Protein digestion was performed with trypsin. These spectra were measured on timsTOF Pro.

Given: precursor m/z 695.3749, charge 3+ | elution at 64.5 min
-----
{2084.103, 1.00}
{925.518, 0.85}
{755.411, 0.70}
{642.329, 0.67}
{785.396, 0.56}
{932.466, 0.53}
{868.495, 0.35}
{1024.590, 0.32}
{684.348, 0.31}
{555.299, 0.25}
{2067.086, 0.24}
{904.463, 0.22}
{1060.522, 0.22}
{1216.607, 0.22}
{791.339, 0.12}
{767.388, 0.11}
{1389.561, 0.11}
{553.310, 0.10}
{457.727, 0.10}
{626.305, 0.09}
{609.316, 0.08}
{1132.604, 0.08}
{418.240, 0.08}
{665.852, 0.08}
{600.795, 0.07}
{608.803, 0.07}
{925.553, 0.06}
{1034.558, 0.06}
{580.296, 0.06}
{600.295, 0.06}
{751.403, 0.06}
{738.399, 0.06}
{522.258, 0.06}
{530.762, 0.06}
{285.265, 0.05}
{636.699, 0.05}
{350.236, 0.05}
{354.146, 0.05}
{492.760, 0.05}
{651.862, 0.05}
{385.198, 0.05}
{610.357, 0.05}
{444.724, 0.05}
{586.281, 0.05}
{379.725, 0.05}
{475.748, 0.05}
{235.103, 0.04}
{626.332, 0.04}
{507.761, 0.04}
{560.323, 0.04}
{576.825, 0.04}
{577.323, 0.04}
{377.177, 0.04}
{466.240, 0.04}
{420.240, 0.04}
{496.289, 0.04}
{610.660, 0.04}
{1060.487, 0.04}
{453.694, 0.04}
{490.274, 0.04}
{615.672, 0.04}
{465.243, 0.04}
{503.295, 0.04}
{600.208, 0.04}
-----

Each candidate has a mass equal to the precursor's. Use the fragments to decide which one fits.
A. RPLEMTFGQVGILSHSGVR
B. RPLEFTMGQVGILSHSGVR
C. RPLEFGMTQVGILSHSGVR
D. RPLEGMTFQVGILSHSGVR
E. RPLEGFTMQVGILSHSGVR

It is D, RPLEGMTFQVGILSHSGVR. Number of matched b and y ions: 15 for A, 15 for B, 15 for C, 18 for D and 16 for E.

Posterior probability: 99%
Fragment ions: 2084.10 precursor | 925.52 y9 | 755.41 y7 | 642.33 y6 | 785.40 b7 | 932.47 b8 | 868.50 y8 | 1024.59 y10 | 684.35 b6 | 555.30 y5 | 904.46 a8 | 1060.52 b9 | 1216.61 b11 | 767.39 b7-H2O | 553.31 b5 | 457.73 b8-H2O++ | 418.24 y4 | 600.80 b11-NH3++ M+1 | 608.80 b11++ | 580.30 b10++ | 600.30 b11-NH3++ | 738.40 y7-NH3 | 522.26 b9-NH3++ | 530.76 b9++ | 576.83 y11++ | 577.32 y11++ M+1 | 496.29 b4